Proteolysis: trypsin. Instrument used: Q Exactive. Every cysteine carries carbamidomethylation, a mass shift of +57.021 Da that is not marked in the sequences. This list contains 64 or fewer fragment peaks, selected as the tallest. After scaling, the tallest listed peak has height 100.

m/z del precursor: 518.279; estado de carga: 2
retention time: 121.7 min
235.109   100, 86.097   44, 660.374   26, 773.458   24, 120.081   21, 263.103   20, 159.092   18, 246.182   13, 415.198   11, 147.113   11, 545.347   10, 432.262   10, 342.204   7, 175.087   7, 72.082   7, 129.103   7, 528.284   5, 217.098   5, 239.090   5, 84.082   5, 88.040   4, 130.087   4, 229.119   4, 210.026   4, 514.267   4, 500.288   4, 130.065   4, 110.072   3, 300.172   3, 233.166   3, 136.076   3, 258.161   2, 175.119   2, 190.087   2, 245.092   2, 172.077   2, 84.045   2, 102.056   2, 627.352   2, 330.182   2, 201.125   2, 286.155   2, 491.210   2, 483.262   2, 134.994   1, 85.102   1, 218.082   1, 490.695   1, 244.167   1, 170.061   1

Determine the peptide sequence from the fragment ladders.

The neutral mass is 1034.543 Da for the 2+ precursor at m/z 518.279.

Reading the y ions from the C-terminus, with water plus a proton (19.018) as the start:
y1 147.113: +128.095 = K
y2 246.182: +99.069 = V
y3 432.262: +186.080 = W
y4 545.347: +113.085 = L/I
y5 660.374: +115.027 = D
y6 773.458: +113.084 = L/I
MH+ - last y ion: 262.09 = possibly D + F, or M + M

From these steps alone: [gap 262.09]LDLWVK. L = Leu or Ile.

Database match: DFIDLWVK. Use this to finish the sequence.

262.09: DF, 262.095 by calculation
Its calculated mass is 1034.544 Da, and the precursor gives 1034.543.

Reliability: 0.99
Peak annotations:
72.082  immonium V
84.082  immonium K-NH3
86.097  immonium L/I
88.040  a1
120.081  immonium F
129.103  y1-H2O
130.087  y1-NH3
147.113  y1
159.092  immonium W
201.125  int. ID-CO
229.119  int. ID
235.109  a2
245.092  b2-H2O
246.182  y2
258.161  int. WV-CO
263.103  b2
286.155  int. WV
300.172  int. LW
342.204  int. IDL
415.198  int. DLW
432.262  y3
514.267  int. DLWV
528.284  int. IDLW
545.347  y4
660.374  y5
773.458  y6